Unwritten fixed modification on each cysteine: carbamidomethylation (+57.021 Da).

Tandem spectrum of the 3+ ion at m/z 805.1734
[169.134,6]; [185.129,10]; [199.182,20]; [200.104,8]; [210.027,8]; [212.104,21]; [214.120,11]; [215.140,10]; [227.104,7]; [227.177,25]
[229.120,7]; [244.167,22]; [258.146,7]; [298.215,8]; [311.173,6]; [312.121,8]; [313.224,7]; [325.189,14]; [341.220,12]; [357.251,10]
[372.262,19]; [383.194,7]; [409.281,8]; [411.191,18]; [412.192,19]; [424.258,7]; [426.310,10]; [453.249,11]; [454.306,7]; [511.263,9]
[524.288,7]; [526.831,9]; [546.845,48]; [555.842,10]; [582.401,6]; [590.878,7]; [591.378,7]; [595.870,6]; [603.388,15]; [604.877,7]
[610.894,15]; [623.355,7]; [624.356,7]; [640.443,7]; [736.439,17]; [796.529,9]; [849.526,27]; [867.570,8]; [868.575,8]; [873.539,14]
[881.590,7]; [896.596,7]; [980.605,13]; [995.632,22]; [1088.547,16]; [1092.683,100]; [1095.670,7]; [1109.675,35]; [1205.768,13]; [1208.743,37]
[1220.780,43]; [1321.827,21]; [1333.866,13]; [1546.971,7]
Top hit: LLAGVTIAQGGVLPNIQAVLLPKK
How sure: strong
PTMs: none
Mass error: +6.3 ppm
Cleavages seen: 9 of 23
Peak identities: a2 = 199.182, int GGV = 214.120, b2 = 227.177, int GVT = 258.146, b3 = 298.215, int LPN = 325.189, int LAGV = 341.220, y3 = 372.262, int VLPN = 424.258, a5 = 426.310, int PNIQ = 453.249, b5 = 454.306, int PNIQA = 524.288, y11++ = 610.894, int PNIQAV = 623.355, b9-H2O = 849.526, y17++ = 873.539, y8 = 896.596, y19++ = 980.605, y11 = 1220.780, y12 = 1333.866, y15 = 1546.971

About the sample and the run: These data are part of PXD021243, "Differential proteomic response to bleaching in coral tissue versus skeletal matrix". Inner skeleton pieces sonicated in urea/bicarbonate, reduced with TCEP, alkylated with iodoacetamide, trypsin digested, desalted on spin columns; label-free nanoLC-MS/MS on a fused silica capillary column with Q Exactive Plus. Sample conditions: organism: Montipora capitata; material: skeletal matrix; treatment: non-bleached. Enzyme: trypsin. Fragmentation technique: HCD.